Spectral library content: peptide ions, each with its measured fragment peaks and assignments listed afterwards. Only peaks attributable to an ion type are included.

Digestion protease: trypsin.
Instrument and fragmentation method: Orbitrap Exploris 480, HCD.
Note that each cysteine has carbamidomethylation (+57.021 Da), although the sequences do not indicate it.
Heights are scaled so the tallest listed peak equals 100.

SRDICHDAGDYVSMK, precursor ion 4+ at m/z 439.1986
136.076/100 (imm. Y)
564.230/68 (b10^2)
365.185/55 (y3)
147.113/42 (y1)
129.102/26 (y1-H2O)
130.086/18 (y1-NH3)
442.687/17 (b7^2)
110.071/15 (imm. H)
464.256/14 (y4)
632.276/12 (b5)
278.153/11 (y2)
506.714/10 (b9^2)
478.204/9 (b8^2)
645.763/8 (b11^2)
104.053/7 (imm. M)
769.340/5 (b6)
Confidence: 99%

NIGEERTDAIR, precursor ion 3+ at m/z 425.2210
523.764/100 (y9^2)
200.139/75 (a2)
430.732/18 (y7^2)
175.119/16 (y1)
359.239/10 (y3)
228.134/9 (b2)
102.055/7 (imm. E)
580.303/5 (y10^2)
366.212/4 (y6^2)
495.252/4 (y8^2)
575.315/4 (y5)
Confidence: 99%